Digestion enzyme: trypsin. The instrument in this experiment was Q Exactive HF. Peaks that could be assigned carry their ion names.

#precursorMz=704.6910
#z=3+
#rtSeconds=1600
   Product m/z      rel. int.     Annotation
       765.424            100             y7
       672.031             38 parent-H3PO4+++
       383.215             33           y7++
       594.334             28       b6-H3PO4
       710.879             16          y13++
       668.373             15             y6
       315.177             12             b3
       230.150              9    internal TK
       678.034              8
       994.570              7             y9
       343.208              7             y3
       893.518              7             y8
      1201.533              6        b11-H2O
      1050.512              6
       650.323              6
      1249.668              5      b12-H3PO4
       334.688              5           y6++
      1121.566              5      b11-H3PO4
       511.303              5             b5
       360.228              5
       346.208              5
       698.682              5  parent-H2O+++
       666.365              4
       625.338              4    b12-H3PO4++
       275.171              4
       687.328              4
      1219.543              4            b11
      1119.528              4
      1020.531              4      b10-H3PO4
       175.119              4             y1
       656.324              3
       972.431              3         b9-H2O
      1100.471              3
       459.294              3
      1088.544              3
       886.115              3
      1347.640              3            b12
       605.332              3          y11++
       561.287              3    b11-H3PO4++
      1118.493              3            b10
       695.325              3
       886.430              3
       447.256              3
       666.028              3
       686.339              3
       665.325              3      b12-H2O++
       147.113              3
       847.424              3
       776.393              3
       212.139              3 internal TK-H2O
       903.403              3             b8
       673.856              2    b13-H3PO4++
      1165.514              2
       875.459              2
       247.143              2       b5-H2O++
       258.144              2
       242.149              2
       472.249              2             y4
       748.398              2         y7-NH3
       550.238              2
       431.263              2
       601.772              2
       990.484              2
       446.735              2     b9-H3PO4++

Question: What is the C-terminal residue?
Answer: Arginine (R).

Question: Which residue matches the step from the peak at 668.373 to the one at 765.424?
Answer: That is a gap of 97.051, so it matches proline (P) (residue mass 97.053).

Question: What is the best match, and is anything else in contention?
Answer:
* TGRPVT[Phospho]PNSQTKPPVEAPR	99%